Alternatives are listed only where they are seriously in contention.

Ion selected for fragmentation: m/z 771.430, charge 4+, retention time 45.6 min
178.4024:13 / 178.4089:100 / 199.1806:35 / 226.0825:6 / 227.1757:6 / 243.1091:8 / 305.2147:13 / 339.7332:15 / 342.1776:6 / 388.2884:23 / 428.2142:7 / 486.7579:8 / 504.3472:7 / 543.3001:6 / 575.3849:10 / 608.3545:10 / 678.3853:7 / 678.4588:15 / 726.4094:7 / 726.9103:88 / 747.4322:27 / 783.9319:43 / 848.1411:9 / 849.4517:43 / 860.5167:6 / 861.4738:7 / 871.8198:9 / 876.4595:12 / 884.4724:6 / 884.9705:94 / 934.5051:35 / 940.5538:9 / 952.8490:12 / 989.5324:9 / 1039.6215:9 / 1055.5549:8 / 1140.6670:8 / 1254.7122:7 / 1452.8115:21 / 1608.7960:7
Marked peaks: 678.46 y3 +AK[TMTpro]R, 339.73 y3(2+), 940.55 y5 +FD, 1039.62 y6 +V, 1140.67 y7 +T, 1254.71 y8 +N, 678.39 y9(2+) +T, 1452.81 y10 +P, 726.91 y10(2+), 783.93 y11(2+) +N, 849.45 y12(2+) +M, 884.97 y13(2+) +A, 934.51 y14(2+) +V, 1055.55 y16(2+) +NQ, 848.14 y17(3+) +K[TMTpro], 871.82 y18(3+) +A, 952.85 y21(3+) +GDA, 227.18 b2 +LI, 608.35 b9(2+), 876.46 y13-NH3(2+), 989.53 y15-H2O(2+), 199.18 a2, 243.11 int NQ, 342.18 int NQV, 504.35 int AK[TMTpro], 575.38 int AAK[TMTpro], 305.21 cleaved tag
Hits:
* LIGDAAK[TMTpro]NQVAMNPTNTVFDAK[TMTpro]R | 0.99
Modified residues: a TMTpro tag on K7 and a TMTpro tag on K22
Intensity explained: 71%
Bonds covered: 15 of 22
Source protein: Heat shock cognate 71 kDa protein (HSPA8, P11142)
Protein positions: 50-72
Protein's organism: Homo sapiens

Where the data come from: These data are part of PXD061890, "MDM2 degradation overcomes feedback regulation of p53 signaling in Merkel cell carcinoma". Species: Homo sapiens. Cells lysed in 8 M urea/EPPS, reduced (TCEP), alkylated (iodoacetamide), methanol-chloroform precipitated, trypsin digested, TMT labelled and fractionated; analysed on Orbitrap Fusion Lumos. Proteolytic enzyme: trypsin. MS/MS on Orbitrap Fusion Lumos, fragmentation by HCD.